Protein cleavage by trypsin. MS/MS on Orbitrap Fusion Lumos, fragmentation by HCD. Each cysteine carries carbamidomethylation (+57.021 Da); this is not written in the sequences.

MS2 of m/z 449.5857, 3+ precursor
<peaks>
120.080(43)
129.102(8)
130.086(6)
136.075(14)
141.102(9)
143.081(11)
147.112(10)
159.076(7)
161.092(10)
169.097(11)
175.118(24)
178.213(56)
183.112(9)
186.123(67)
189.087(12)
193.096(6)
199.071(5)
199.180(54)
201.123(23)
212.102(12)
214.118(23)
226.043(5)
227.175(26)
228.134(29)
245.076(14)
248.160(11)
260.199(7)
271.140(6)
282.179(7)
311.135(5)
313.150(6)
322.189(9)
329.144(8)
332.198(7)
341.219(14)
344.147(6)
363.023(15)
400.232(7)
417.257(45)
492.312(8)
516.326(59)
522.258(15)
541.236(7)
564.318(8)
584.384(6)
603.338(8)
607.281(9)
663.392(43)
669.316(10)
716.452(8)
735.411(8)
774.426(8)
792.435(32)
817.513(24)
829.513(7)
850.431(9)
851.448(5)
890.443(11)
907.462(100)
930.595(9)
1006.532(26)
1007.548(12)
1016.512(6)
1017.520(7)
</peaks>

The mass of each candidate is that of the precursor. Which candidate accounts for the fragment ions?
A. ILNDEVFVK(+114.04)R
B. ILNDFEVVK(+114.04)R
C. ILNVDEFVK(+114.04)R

It is C, ILNVDEFVK(+114.04)R.

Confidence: secure
Identified fragments: 907.462 = y6+, 186.123 = NV-CO internal, 516.326 = y3+, 199.180 = a2+, 417.257 = y2+, 120.080 = imm. F, 663.392 = y4+, 792.435 = y5+, 228.134 = LN internal, 227.175 = b2+, 1006.532 = y7+, 175.118 = y1+, 214.118 = NV internal, 245.076 = DE internal, 341.219 = b3+, 890.443 = y6-NH3+, 329.144 = NVD internal, 774.426 = y5-H2O+, 332.198 = y4++, 400.232 = y2-NH3+, 344.147 = VDE internal